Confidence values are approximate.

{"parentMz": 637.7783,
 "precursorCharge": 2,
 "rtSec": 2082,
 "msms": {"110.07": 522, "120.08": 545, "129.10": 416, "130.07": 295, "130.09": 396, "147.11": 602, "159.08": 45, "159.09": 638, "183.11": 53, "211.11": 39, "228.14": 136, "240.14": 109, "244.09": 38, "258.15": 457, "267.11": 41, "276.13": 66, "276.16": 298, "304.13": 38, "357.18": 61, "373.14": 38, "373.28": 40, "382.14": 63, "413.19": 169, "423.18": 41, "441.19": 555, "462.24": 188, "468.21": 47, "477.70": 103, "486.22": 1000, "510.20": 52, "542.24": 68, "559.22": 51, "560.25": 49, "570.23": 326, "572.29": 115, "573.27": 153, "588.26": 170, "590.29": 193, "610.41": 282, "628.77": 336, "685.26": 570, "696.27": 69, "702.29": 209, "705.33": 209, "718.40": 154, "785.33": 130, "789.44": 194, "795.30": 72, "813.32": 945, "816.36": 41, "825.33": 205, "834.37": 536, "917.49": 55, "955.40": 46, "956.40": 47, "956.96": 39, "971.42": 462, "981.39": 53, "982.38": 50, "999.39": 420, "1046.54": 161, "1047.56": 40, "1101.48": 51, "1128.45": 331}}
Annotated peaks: 147.11: y1 +K | 276.16: y2 +E | 462.24: y3 +W | 590.29: y4 +Q | 705.33: y5 +D | 834.37: y6 +E | 971.42: y7 +H | 486.22: y7^2+ | 588.26: y9^2+ +GF | 304.13: b3 +(+42.01)-GGF | 441.19: b4 +H | 570.23: b5 +E | 685.26: b6 +D | 813.32: b7 +Q | 999.39: b8 +W | 1128.45: b9 +E | 129.10: y1-H2O | 130.09: y1-NH3 | 258.15: y2-H2O | 572.29: y4-H2O | 573.27: y4-NH3 | 816.36: y6-H2O | 477.70: y7-NH3^2+ | 1101.48: y8-NH3 | 423.18: b4-H2O | 795.30: b7-H2O | 981.39: b8-H2O | 982.38: b8-NH3 | 413.19: a4 | 542.24: a5 | 785.33: a7 | 628.77: prec-H2O^2+ | 244.09: int. DQ | 267.11: int. HE | 373.14: int. EDQ | 382.14: int. HED | 510.20: int. HEDQ | 559.22: int. EDQW | 110.07: imm. H | 120.08: imm. F | 159.09: imm. W
Top candidate: (+42.01)-GGFHEDQWEK
Probability: 99%
Theoretical neutral mass: 1273.5364 Da | Error: +4.5 ppm | Intensity explained: 82% | Source protein: Tetratricopeptide repeat protein 4 (TTC4, O95801) | Location: 28-37 | Observed mass: 1273.542 Da

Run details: Species sampled: Homo sapiens. Proteins were subjected to digestion with trypsin. Which fragmentation method? HCD.